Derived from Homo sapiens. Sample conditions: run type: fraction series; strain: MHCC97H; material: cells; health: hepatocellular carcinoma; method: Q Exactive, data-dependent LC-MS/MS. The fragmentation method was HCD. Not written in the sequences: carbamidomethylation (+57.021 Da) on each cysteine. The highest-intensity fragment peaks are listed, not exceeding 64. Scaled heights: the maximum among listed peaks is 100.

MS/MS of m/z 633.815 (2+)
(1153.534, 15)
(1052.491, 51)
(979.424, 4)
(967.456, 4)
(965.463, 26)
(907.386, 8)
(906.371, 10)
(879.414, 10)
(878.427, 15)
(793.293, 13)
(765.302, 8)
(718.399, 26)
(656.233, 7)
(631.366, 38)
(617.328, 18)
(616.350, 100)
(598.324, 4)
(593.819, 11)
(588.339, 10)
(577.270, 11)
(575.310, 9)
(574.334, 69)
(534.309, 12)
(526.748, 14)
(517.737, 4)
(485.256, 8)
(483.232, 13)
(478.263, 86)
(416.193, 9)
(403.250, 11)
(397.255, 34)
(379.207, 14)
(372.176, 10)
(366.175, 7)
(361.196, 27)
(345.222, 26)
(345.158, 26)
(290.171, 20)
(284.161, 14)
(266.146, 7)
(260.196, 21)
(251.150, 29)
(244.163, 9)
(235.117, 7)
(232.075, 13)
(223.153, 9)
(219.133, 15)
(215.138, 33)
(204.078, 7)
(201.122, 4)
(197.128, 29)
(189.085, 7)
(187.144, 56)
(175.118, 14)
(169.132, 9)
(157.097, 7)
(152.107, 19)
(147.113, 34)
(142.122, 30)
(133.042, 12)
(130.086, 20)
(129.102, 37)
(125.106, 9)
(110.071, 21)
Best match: LTSSCSPHHIK (almost certain, 99%)
Modifications: only the fixed ones
Theoretical neutral mass: 1265.6187 Da
Bond coverage: 10 of 10
Species: Homo sapiens
Observed mass: 1265.615 Da
Order taken from the database: none
Interpreted peaks: 110.071: imm H, 129.102: y1-H2O, 130.086: y1-NH3, 133.042: imm C(cam), 147.113: y1, 187.144: a2, 197.128: b2-H2O, 215.138: b2, 260.196: y2, 284.161: b3-H2O, 372.176: int. PHH, 397.255: y3, 483.232: y8++, 517.737: y9-H2O++, 526.748: y9++, 534.309: y4, 577.270: y10++, 631.366: y5, 718.399: y6, 878.427: y7, 965.463: y8, 1052.491: y9, 1153.534: y10